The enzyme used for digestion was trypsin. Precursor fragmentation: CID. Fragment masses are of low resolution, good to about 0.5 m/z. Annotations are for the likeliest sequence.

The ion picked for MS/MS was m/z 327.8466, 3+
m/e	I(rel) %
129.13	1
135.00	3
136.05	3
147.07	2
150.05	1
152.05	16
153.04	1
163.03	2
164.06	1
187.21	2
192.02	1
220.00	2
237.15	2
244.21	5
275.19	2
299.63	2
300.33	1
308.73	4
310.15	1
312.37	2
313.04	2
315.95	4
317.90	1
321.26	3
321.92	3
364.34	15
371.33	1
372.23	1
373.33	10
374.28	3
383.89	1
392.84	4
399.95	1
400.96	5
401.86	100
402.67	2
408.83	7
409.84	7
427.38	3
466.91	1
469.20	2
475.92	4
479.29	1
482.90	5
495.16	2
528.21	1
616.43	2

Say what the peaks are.
147.07 [y1], 364.34 [b3]

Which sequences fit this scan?
YSLDEVKK [very high, 99%]